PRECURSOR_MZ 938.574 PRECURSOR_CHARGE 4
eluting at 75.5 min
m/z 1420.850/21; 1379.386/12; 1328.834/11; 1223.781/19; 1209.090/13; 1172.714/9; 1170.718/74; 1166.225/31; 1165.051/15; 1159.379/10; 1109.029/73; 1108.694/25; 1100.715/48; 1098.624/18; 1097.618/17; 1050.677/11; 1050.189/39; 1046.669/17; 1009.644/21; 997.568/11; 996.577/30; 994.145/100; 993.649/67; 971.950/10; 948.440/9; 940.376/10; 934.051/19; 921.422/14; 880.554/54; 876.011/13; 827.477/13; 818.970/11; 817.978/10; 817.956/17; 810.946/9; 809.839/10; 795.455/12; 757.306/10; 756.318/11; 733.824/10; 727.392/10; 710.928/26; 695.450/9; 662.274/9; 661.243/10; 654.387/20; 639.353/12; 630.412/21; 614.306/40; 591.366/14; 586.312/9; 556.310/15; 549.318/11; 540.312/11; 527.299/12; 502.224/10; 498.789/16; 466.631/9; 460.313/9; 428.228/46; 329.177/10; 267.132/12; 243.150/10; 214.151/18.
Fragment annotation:
| m/z | ion |
|---|---|
| 460.313 | y4+ |
| 630.412 | y6+ |
| 880.554 | y15++ |
| 993.649 | y17++ |
| 1050.189 | y18++ |
| 1100.715 | y19++ |
| 1166.225 | y20++ |
| 1046.669 | y27+++ |
| 1108.694 | y28+++ |
| 1170.718 | y29+++ |
| 428.228 | b3+ |
| 614.306 | b4+ |
| 727.392 | b5+ |
| 996.577 | b7+ |
| 498.789 | b7++ |
| 1097.618 | b8+ |
| 549.318 | b8++ |
| 654.387 | b10++ |
| 1420.850 | b11+ |
| 710.928 | b11++ |
| 540.312 | b8-H2O++ |
| 817.956 | b13-H2O++ |
| 214.151 | a2+ |
| 586.312 | a4+ |
| 994.145 | y17++ 13C |
| 1098.624 | b8+ 13C |
| 1109.029 | y28+++ 13C |
Ranked matches: {"[Carbamidomethyl]-AIWWIIRTPILMTILINFLIFIRILGILLSK": 0.40}

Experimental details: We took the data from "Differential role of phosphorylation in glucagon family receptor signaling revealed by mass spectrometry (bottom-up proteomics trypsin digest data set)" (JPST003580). The biological material was derived from Homo sapiens. Sample conditions: strain: FreeStyle 293-F; material: cells; treatment: GIP (1-42); dose: 1 µM; time: 10 min. Proteins were cut into peptides with trypsin.